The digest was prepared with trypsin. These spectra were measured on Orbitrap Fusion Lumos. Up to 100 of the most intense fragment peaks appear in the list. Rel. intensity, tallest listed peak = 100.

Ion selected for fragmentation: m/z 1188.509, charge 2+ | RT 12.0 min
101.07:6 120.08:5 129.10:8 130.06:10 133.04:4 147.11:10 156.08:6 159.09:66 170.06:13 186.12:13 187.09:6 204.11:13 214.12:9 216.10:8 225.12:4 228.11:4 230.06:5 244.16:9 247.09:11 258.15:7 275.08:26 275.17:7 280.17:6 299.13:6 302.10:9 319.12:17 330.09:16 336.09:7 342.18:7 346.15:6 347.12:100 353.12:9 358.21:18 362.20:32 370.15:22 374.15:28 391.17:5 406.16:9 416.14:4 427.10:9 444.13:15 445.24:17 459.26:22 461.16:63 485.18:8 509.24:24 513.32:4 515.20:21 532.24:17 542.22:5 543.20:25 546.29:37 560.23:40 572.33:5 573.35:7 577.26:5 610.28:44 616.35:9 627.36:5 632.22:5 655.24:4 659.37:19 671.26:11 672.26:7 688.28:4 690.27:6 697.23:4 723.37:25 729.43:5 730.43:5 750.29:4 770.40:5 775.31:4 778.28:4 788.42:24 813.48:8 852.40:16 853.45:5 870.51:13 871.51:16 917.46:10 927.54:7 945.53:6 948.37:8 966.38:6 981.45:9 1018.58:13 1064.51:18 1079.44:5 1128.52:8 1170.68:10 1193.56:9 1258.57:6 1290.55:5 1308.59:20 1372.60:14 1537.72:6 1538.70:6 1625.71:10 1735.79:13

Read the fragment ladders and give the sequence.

Precursor m/z = 1188.509, charge = 2+, neutral mass = 2375.003 Da.

y series, read from the C-terminus, beginning at water plus a proton (19.018):
y1 147.11: +128.09 = K
y2 275.17: +128.06 = Q
y3 362.20: +87.03 = S
y4 509.24: +147.04 = M(+15.99)
y5 610.28: +101.04 = T
y6 723.37: +113.09 = L/I
y7 852.40: +129.03 = E
y8 981.45: +129.05 = E
y9 1128.52: +147.07 = F
y11 1372.60: +244.08 = a gap that may be D + E, or M(+15.99) + P (this step gives no order)
Spacing between the final y ion and MH+: 1003.41 = an unread stretch

For the b series, read from the N-terminus and start from a proton (1.007):
b2 347.12: +346.11 = a gap that may be C(+57.02) + W (this step gives no order)
b3 461.16: +114.04 = N
b4 560.23: +99.07 = V
b5 688.28: +128.05 = Q

From b 688.28, y 1372.60 and the neutral mass: 316.14 = a gap that may be C(+57.02) + R (this step gives no order)

Partial sequence: <346.11>NVQ<316.14><244.08>FEELTM(+15.99)SQK. L is written for L/I.

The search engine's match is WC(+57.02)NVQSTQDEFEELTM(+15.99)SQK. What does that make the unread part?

346.11 Da is WC(+57.02), whose residues add up to 346.110.
316.14 Da is STQ, whose residues add up to 316.138.
244.08 Da is DE, whose residues add up to 244.070.
Total: 2375.005 Da calculated, 2375.003 Da from the precursor.

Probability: 99%
Peak labels: 347.12 is b2; 159.09 is imm W; 461.16 is b3; 610.28 is y5; 560.23 is b4; 546.29 is y5-CH4SO; 362.20 is y3; 374.15 is int. C(+57.02)NV; 275.08 is int. C(+57.02)N; 543.20 is b4-NH3; 723.37 is y6; 509.24 is y4; 1308.59 is y11-CH4SO; 659.37 is y6-CH4SO; 1064.51 is y9-CH4SO; 532.24 is a4; 445.24 is y4-CH4SO; 319.12 is a2; 852.40 is y7; 444.13 is b3-NH3; 1372.60 is y11; 186.12 is int. NV-CO; 671.26 is b5-NH3; 917.46 is y8-CH4SO; 147.11 is y1; 981.45 is y8; 406.16 is int. EFE; 214.12 is int. NV; 129.10 is y1-H2O; 216.10 is int. QS; 1128.52 is y9; 275.17 is y2; 342.18 is int. NVQ; 258.15 is y2-NH3; 101.07 is imm Q; 542.22 is b4-H2O; 120.08 is imm F; 688.28 is b5; 133.04 is imm C(cam)